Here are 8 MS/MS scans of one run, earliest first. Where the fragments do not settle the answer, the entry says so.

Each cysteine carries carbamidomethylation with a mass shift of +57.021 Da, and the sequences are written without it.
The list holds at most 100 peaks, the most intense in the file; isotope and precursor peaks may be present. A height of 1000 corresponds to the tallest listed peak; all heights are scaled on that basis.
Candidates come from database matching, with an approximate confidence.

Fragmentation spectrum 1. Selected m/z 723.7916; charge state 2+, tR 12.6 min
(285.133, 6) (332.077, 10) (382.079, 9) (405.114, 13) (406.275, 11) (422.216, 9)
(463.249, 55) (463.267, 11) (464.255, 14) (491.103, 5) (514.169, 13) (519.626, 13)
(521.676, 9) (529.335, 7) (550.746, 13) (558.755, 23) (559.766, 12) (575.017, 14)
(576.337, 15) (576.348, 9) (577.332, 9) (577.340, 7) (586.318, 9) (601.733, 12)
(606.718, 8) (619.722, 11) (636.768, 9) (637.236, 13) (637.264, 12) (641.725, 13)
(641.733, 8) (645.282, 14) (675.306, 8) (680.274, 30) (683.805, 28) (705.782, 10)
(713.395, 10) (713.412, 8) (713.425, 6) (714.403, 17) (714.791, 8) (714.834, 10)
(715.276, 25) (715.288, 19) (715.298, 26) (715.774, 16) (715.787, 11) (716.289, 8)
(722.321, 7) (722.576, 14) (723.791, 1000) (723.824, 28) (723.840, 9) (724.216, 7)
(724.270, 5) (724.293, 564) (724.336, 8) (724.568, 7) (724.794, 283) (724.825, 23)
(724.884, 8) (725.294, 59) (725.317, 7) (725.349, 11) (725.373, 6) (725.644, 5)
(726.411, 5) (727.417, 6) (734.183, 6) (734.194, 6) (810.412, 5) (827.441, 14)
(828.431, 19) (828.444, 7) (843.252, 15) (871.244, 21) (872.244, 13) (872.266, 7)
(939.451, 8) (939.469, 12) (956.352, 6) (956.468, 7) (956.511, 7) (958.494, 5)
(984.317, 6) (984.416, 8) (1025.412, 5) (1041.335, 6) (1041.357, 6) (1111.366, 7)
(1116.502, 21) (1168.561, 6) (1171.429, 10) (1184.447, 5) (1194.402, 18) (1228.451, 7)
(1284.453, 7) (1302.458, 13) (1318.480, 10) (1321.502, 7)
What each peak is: 463.249 y_5, 576.337 y_6, 713.395 y_7, 827.441 y_8, 956.468 y_9, 1116.502 y_10, 558.755 y_10++, 680.274 y_11++, 491.103 b_3, 734.183 b_5, 871.244 b_6, 984.317 b_7, 1041.357 b_8, 810.412 y_8-NH3, 939.451 y_9-NH3, 1111.366 b_9-NH3, 641.733 b_11-H2O++, 843.252 a_6, 714.791 parent-H2O++, 715.276 parent-NH3++, 723.791 parent++, 422.216 internal NHLG, 464.255 y_5 13C, 577.340 y_6 13C, 715.774 parent-NH3++ 13C, 828.444 y_8 13C, 872.244 b_6 13C
Leading candidate: SY[+79.9663]CENHLGSTAK
How sure: 0.99
Error: +2.8 ppm
Intensity explained: 45%
From protein: Origin recognition complex subunit 3 (ORC3, Q9UBD5)
Location: 481-492
Protein's organism: Homo sapiens

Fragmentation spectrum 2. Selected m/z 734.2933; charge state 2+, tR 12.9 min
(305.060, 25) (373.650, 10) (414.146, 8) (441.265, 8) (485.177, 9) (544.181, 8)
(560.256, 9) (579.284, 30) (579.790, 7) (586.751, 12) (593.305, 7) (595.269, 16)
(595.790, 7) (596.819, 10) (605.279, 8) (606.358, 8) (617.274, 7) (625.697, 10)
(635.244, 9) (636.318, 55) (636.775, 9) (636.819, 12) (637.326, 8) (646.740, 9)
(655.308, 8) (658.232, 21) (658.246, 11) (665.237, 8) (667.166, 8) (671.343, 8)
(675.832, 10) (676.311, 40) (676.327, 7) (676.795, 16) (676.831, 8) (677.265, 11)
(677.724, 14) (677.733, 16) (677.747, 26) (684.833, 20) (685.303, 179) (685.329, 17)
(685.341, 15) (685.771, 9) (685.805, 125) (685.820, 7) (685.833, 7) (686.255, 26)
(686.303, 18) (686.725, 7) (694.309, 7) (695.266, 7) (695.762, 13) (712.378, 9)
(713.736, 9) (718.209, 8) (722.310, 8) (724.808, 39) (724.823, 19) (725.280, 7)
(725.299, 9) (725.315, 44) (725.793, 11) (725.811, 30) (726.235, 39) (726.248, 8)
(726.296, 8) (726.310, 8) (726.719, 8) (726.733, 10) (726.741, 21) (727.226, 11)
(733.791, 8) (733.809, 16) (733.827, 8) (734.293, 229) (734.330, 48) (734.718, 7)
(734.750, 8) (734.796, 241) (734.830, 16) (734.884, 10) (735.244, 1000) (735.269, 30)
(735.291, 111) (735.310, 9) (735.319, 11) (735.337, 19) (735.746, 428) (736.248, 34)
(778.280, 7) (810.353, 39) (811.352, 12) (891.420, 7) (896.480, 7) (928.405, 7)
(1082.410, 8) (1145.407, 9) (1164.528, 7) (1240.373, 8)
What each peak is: 810.353 y_7, 305.060 b_2, 658.232 b_5, 712.378 y_7-H3PO4, 560.256 b_5-H3PO4, 1082.410 b_10-H3PO4, 685.303 parent-H3PO4++, 725.280 parent-H2O++, 725.793 parent-NH3++, 734.293 parent++, 811.352 y_7 13C
Leading candidate: HS[+79.9663]PQQPSNGS[+79.9663]LR
How sure: 0.70
Could also be: HS[+79.9663]PQQPS[+79.9663]NGSLR 0.20
These differ only in where the modification sits.
From protein: Tight junction protein 1 (TJP1, Q07157)
Location: 328-339
Protein's organism: Homo sapiens

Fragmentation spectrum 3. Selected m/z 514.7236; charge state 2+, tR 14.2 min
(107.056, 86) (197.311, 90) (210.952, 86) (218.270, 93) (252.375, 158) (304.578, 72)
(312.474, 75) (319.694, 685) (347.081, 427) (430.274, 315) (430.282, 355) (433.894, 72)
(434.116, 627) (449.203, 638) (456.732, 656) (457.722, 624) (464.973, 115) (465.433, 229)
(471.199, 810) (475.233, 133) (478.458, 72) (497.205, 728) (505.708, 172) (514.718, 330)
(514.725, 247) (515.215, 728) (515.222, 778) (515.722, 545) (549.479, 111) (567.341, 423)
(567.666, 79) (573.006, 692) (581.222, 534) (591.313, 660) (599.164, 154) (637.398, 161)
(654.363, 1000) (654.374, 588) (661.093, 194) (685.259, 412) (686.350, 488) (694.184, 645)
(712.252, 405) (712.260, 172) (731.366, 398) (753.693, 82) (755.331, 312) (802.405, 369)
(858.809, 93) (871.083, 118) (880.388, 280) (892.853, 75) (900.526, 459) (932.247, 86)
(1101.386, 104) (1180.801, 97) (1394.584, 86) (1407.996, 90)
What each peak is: 430.274 y_4, 567.341 y_5, 654.363 y_6, 449.203 y_7++, 599.164 b_4, 712.252 b_5, 880.388 y_7-NH3, 347.081 a_2, 434.116 a_3, 505.708 parent-H2O++, 514.718 parent++
Leading candidate: MY[+79.9663]SHIAAR
How sure: 0.99
Error: +1.5 ppm
Intensity explained: 25%
From protein: Unhealthy ribosome biogenesis protein 2 homolog (URB2, Q14146)
Location: 1431-1438
Protein's organism: Homo sapiens

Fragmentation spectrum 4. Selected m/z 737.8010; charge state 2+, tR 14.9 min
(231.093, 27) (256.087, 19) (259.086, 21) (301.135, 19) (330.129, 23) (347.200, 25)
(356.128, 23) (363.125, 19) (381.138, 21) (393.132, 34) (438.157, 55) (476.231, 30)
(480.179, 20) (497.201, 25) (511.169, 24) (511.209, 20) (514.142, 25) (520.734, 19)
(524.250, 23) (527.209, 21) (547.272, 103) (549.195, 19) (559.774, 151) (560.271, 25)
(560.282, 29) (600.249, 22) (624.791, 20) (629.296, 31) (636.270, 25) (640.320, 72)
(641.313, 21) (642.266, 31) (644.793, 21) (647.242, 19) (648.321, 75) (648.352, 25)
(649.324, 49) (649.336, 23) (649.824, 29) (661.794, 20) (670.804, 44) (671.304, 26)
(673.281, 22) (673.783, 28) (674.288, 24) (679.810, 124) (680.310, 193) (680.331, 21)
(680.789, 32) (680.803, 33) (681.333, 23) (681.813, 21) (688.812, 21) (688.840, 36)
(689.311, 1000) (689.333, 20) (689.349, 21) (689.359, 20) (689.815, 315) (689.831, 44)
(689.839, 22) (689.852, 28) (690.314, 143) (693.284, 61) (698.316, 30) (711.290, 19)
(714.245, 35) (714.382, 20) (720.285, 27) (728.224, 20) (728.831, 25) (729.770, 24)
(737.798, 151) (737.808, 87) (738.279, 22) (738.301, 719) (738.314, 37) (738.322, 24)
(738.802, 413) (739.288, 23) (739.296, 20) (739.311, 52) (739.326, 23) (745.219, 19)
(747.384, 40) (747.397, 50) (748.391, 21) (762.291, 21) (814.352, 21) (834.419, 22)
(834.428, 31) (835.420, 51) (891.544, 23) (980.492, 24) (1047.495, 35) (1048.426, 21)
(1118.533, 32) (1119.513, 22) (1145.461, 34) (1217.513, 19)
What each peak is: 476.231 y_4, 547.272 y_5, 648.321 y_6, 747.384 y_7, 834.419 y_8, 1145.461 y_11, 673.281 y_13++, 330.129 b_3, 728.224 b_7, 1047.495 y_11-H3PO4, 524.250 y_11-H3PO4++, 1118.533 y_12-H3PO4, 559.774 y_12-H3PO4++, 600.249 y_12-NH3++, 688.812 parent-H3PO4++, 737.798 parent++, 560.271 y_12-H3PO4++ 13C, 649.324 y_6 13C, 673.783 y_13++ 13C, 674.288 y_13++ 13C2, 748.391 y_7 13C
Leading candidate: EEAS[+79.9663]GSSVTAEEAK
How sure: 0.85
Could also be: EEASGS[+79.9663]SVTAEEAK 0.15
These differ only in where the modification sits.
Error: +0.2 ppm
Intensity explained: 16%
From protein: X-ray repair cross-complementing protein 5 (XRCC5, P13010)
Location: 689-702
Protein's organism: Homo sapiens

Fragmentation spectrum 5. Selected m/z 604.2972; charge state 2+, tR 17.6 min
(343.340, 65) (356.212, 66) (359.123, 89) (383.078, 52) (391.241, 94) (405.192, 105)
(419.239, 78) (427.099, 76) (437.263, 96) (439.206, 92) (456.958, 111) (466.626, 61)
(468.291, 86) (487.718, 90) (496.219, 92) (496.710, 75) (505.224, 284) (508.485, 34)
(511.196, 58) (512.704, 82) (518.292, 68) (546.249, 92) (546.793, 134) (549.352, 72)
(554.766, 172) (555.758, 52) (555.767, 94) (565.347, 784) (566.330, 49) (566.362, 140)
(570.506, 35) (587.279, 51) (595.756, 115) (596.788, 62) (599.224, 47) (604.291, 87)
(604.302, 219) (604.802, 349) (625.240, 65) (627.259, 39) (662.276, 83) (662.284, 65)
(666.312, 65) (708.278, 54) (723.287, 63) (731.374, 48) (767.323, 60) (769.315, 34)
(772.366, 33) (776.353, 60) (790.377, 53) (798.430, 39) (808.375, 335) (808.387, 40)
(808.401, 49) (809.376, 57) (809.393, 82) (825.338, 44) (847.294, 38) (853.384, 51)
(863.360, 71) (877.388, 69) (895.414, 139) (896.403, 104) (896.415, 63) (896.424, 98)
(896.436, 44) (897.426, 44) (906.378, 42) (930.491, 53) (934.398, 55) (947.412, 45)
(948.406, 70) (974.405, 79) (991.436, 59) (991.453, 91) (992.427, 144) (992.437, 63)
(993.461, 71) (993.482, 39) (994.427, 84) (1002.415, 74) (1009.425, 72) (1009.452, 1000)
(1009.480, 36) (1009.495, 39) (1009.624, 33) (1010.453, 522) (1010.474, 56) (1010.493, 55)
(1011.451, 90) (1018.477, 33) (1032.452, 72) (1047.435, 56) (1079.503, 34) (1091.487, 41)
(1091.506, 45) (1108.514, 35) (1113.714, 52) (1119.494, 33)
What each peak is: 468.291 y_4, 565.347 y_5, 808.375 y_6, 895.414 y_7, 1009.452 y_8, 505.224 y_8++, 1108.514 y_9, 554.766 y_9++, 853.384 b_7, 877.388 y_7-H2O, 439.206 y_7-H2O++, 991.436 y_8-H2O, 992.427 y_8-NH3, 496.219 y_8-H2O++, 496.710 y_8-NH3++, 1091.487 y_9-NH3, 546.249 y_9-NH3++, 625.240 b_5-H2O, 723.287 b_6-NH3, 419.239 internal PLAH, 809.376 y_6 13C, 896.415 y_7 13C, 896.424 y_7 13C, 897.426 y_7 13C2, 992.437 y_8-H2O 13C
Leading candidate: VVNSY[+79.9663]PLAHK
How sure: 0.99
Error: +0.0 ppm
Intensity explained: 42%
From protein: Probable ATP-dependent RNA helicase DDX20 (DDX20, Q9UHI6)
Location: 282-291
Protein's organism: Homo sapiens

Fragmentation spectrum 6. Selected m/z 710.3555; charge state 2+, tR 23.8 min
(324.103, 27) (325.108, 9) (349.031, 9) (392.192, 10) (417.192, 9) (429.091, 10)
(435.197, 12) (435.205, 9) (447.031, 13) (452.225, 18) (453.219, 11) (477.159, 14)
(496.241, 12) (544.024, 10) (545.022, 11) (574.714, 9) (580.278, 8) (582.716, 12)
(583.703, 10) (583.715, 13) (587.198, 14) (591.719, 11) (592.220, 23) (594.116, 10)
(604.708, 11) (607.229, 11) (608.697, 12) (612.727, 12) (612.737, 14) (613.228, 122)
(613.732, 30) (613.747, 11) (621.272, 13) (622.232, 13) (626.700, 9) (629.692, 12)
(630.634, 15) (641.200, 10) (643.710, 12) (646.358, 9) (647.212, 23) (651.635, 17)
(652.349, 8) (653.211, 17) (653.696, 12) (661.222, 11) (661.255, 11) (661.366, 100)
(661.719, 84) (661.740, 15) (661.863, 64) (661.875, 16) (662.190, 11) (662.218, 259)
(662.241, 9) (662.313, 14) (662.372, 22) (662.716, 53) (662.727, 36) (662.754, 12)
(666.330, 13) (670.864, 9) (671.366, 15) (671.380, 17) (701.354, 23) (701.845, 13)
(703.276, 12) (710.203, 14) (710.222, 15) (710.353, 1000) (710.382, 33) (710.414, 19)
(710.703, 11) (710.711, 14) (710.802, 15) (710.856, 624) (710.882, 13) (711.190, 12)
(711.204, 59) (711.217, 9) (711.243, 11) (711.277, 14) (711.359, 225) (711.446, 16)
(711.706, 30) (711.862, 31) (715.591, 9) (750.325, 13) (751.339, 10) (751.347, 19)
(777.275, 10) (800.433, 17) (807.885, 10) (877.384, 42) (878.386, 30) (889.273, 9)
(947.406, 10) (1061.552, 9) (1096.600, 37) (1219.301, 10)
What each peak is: 1096.600 y_10, 324.103 b_2, 621.272 b_5, 750.325 b_6, 652.349 b_6-H3PO4, 661.366 parent-H3PO4++, 701.354 parent-H2O++, 701.845 parent-NH3++, 710.353 parent++, 325.108 b_2 13C, 661.863 parent-H3PO4++ 13C
Leading candidate: RS[+79.9663]PTVEPSTLPR
How sure: 0.90
Error: +3.2 ppm
Intensity explained: 33%
From protein: Uncharacterized protein KIAA1671 (KIAA1671, Q9BY89)
Location: 1223-1234
Protein's organism: Homo sapiens

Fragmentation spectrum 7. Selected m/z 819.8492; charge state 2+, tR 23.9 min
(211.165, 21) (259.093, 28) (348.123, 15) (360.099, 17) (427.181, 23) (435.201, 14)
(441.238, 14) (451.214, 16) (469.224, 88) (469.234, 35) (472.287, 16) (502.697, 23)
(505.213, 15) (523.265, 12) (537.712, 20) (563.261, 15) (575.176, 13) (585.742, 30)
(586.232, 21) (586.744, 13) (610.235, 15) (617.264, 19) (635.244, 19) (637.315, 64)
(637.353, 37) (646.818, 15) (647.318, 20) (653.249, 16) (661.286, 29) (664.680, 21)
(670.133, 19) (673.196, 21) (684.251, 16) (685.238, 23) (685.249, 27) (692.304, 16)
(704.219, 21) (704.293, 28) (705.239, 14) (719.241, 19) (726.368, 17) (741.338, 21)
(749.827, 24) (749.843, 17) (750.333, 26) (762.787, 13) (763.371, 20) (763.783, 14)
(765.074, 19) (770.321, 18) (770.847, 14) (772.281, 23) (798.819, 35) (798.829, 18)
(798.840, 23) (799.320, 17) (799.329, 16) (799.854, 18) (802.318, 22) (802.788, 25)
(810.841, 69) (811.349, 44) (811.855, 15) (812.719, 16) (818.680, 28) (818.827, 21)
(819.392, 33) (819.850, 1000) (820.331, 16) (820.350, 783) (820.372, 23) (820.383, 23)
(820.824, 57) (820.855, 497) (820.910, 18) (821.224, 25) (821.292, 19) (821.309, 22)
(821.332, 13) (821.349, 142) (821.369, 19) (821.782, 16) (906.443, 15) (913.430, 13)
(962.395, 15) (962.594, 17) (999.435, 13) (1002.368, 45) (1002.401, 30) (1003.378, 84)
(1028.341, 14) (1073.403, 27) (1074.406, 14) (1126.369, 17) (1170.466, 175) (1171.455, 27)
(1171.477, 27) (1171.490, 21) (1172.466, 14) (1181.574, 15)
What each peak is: 1170.466 y_8, 585.742 y_8++, 469.234 b_4, 451.214 b_4-H2O, 770.847 parent-H3PO4++, 810.841 parent-H2O++, 819.850 parent++, 811.349 parent-H2O++ 13C, 811.855 parent-H2O++ 13C2, 820.350 parent++ 13C, 1171.477 y_8 13C
Leading candidate: EPLETTCFY[+79.9663]RDK
How sure: 0.35

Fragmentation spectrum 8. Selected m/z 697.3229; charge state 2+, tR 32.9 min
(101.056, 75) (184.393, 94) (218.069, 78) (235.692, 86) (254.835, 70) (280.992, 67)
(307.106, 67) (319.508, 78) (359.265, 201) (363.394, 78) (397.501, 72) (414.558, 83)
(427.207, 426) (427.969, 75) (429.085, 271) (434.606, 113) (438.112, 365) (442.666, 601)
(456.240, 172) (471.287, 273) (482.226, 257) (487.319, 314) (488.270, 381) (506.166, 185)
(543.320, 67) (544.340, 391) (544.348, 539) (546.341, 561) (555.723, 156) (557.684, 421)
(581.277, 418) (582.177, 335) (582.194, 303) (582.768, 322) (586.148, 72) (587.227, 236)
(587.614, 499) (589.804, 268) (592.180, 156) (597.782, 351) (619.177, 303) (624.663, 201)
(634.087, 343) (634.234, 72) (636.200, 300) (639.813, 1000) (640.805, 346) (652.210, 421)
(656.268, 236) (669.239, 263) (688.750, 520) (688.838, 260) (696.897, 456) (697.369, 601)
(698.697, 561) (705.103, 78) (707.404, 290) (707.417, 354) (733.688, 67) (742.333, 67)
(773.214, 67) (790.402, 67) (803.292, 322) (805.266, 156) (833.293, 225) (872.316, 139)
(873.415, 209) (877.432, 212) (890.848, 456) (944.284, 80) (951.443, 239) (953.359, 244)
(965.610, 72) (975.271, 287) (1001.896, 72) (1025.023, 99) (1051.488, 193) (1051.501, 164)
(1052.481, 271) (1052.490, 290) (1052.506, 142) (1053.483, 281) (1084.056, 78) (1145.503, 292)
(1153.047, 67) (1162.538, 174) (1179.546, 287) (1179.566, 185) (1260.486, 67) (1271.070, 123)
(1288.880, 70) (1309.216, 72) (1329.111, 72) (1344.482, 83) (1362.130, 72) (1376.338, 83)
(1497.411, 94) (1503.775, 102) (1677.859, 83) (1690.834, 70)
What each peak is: 359.265 y_3, 487.319 y_4, 544.348 y_5, 707.404 y_6, 1051.488 y_8, 1179.546 y_9, 639.813 y_10++, 1162.538 y_9-NH3, 581.277 y_9-H2O++, 669.239 b_5-H2O
Leading candidate: DVQTY[+79.9663]YGQVLK
How sure: 0.95
Error: -1.0 ppm
Intensity explained: 16%
From protein: Arsenite methyltransferase (AS3MT, Q9HBK9)
Location: 12-22
Protein's organism: Homo sapiens

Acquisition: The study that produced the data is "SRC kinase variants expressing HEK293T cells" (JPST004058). Sample organism: Homo sapiens. Digest: trypsin.